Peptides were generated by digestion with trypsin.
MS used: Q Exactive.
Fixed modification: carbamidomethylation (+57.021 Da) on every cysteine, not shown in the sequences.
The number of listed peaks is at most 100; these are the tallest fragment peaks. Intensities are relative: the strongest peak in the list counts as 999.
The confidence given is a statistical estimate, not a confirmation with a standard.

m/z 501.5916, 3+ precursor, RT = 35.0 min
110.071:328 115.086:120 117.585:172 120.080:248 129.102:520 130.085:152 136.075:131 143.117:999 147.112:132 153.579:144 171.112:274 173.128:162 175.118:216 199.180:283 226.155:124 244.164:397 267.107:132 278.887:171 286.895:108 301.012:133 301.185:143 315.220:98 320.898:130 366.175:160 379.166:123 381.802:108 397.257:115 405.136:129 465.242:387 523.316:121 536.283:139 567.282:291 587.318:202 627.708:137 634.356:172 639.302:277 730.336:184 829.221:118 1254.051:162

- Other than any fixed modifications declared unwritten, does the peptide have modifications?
  Yes. What should be reported: oxidation on M11.

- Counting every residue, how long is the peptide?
  Peptide length = 13 residues.

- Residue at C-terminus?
  K, lysine.

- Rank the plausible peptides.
  HEVVAQTVTFM[+15.9949]PK
Probability: 99%

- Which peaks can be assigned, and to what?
  y1 at 147.112, y2 at 244.164, b2 at 267.107, b3 at 366.175, b4 at 465.242, b5 at 536.283, y1-H2O at 129.102, y1-NH3 at 130.085, y2-H2O at 226.155, immonium H at 110.071, immonium F at 120.080

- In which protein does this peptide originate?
  Single-stranded DNA-binding protein (ssb, A0A0K2G806), residues 96 to 108.